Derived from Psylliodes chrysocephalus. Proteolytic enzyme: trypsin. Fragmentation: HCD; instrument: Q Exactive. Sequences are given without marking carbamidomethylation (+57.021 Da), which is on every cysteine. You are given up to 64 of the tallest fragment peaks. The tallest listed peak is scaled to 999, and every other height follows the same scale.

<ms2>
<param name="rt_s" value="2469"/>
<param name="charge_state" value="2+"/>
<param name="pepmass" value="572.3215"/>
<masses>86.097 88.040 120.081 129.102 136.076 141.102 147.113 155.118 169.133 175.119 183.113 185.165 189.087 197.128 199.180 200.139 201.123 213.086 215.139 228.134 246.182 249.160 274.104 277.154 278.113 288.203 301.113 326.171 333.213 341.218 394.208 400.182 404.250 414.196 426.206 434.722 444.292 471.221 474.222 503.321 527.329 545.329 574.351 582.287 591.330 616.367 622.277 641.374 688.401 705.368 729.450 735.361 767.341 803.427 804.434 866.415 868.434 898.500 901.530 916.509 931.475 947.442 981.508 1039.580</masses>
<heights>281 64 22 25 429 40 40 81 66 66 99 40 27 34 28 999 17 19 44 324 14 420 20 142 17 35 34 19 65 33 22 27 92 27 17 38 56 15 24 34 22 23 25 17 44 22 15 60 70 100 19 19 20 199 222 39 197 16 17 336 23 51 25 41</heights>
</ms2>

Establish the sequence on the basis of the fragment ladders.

From precursor m/z 572.3215 and charge 2+, the neutral mass comes to 1142.628 Da.

y ions in order from the C-terminus, measured from water plus a proton (19.018):
y1 147.113: +128.095 = K
y2 246.182: +99.069 = V
y3 333.213: +87.031 = S
y4 404.250: +71.037 = A
y5 503.321: +99.071 = V
y6 574.351: +71.030 = A
y7 688.401: +114.050 = N
y8 803.427: +115.026 = D
y9 916.509: +113.082 = L/I
Gap between the last y ion and the whole peptide (MH+): 227.13 = a gap that could be A + R, or L/I + N, or Q + V

b-ion ladder, read starting at the N-terminus, from a single proton (1.007):
b2 228.134: +227.127 = a gap that could be A + R, or L/I + N, or Q + V
b3 341.218: +113.084 = L/I

That gives [227.127 Da]LDNAVASVK; these steps do not settle the rest. Any L could be I.

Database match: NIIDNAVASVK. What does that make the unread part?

227.127: NI, 227.127 by calculation
Whole peptide: calculated 1142.630 Da, measured 1142.628.

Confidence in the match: 99%
Annotation: y(1) = 147.113 | y(2) = 246.182 | y(3) = 333.213 | y(4) = 404.250 | y(5) = 503.321 | y(6) = 574.351 | y(7) = 688.401 | y(8) = 803.427 | y(9) = 916.509 | b(2) = 228.134 | b(3) = 341.218 | y(1)-H2O = 129.102 | y(9)-H2O = 898.500 | a(2) = 200.139 | int. DNA = 301.113 | int. DNAV = 400.182 | int. IDNA = 414.196 | imm L/I = 86.097 | imm D = 88.040